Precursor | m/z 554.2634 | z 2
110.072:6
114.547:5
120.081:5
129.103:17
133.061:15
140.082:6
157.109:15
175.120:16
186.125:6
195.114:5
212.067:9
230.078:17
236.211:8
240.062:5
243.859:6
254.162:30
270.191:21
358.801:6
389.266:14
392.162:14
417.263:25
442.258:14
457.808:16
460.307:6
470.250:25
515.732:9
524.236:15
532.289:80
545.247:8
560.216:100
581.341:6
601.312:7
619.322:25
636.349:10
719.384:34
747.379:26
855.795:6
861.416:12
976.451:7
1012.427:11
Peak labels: y1+ +N 133.061 | b2+ +RL 270.191 | b3+ +F 417.263 | b4+ +D 532.289 | b5+ +S 619.322 | b6+ +Q 747.379 | b7+ +N 861.416 | y2-NH3+ 230.078 | b5-H2O+ 601.312 | a3+ 389.266 | a6+ 719.384 | Imm-F 120.081
Hits:
* RLFDSQNNN [99%]
Mods: none | Formula: C45H70N16O17 | Backbone bonds with an ion: 7 of 8 | Observed mass: 1106.512 Da | Order taken from the database: R1-L2

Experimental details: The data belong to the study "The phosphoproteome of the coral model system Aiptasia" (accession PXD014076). The sample material stems from Exaiptasia diaphana. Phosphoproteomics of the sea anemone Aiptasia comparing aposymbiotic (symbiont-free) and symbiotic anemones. The peptides come from proteins digested with trypsin. Processing: isotope clusters collapsed and converted to charge 1; other peaks left as measured.